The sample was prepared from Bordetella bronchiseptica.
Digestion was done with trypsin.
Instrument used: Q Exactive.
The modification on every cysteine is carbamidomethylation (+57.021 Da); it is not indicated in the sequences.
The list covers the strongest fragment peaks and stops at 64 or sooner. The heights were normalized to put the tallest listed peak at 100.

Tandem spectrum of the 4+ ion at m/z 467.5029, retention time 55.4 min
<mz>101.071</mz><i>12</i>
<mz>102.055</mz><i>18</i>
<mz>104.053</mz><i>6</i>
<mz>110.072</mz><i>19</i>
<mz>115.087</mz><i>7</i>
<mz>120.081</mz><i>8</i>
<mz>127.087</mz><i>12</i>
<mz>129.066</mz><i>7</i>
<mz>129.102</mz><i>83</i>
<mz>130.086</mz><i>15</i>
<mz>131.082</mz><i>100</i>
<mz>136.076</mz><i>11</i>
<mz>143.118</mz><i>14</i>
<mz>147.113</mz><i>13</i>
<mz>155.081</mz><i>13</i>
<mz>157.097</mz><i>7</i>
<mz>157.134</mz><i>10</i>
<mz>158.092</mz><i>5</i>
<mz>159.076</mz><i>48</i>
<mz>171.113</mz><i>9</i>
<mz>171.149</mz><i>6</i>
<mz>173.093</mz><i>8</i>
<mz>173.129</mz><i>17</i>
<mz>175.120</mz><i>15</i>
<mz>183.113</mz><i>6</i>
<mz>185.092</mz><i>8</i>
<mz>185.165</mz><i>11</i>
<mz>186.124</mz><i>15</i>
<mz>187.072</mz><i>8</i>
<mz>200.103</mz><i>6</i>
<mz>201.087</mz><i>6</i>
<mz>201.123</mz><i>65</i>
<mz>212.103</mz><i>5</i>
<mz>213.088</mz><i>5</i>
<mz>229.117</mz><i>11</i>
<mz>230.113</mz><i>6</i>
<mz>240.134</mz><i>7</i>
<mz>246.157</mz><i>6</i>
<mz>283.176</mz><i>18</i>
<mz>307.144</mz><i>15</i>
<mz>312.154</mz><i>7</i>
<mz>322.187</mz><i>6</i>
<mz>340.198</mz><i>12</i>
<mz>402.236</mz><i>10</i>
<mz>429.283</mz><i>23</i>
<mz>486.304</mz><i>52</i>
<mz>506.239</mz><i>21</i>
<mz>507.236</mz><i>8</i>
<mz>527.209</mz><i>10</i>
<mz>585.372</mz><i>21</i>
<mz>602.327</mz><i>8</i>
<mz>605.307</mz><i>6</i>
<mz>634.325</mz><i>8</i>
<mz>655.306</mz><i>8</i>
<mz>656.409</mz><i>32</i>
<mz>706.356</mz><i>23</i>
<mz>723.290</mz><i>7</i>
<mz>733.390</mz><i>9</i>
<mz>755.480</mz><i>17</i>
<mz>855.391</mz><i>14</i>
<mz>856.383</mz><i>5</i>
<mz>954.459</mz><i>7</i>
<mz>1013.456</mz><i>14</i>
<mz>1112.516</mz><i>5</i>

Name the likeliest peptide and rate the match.
1. SAAEKPDQGEVVAVGPGKK (99%)

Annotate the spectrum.
101.071 imm(Q), 102.055 imm(E), 129.102 y1-H2O, 130.086 y1-NH3, 131.082 a2, 147.113 y1, 159.076 b2, 212.103 b3-H2O, 230.113 b3, 283.176 PGK internal, 340.198 GPGK internal, 429.283 y4, 486.304 y5, 507.236 b10++, 527.209 PDQGE internal, 585.372 y6, 656.409 y7, 755.480 y8, 1013.456 b10, 1112.516 b11

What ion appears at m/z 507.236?
At m/z 507.236: b10++, corresponding to the first 10 residues (SAAEKPDQGE), charge 2+.

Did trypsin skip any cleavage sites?
1: after K18.